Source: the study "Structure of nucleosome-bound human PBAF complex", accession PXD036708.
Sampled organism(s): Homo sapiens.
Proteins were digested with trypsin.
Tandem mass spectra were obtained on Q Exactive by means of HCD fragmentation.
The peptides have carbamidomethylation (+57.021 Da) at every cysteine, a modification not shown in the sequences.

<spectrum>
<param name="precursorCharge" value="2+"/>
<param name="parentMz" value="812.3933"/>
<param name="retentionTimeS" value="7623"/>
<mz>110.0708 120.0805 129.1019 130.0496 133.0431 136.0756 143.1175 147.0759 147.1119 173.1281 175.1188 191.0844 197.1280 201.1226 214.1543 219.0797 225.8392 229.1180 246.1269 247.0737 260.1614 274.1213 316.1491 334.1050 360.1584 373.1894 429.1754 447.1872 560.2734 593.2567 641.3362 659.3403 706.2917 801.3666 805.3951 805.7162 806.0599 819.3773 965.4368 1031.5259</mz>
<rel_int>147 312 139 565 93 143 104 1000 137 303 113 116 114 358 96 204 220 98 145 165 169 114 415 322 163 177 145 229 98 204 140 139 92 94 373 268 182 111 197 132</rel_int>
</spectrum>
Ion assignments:
147.0759 y1
130.0496 y1-17
316.1491 b3
201.1226 b2
334.1050 internal-SMD
173.1281 a2
447.1872 b4
219.0797 internal-SM
593.2567 y5
965.4368 y8
373.1894 internal-LVC
260.1614 y2
247.0737 internal-DM
360.1584 internal-IDM
429.1754 b4-18
246.1269 internal-CL-28
641.3362 b6-18
659.3403 b6
1031.5259 b9
191.0844 internal-SM-28
274.1213 internal-CL
819.3773 b7
560.2734 b5
229.1180 internal-ID
801.3666 b7-18
133.0431 immonium C(cam)
Leading candidate: SIDMLVCLVSMDIQ
Confidence in the match: fairly confident
Next best: none in contention
Modified residues: only the fixed ones; Formula: C68H118N16O23S3; Monoisotopic mass: 1622.7718 Da; Precursor mass error: +0.2 ppm; Cleavages seen: 9 of 13; Protein's organism: Homo sapiens; Observed mass: 1622.772 Da; Peptide ends: one end was not made by the enzyme; Residues the ladder does not order: S1-I2, L8-V9, S10-D12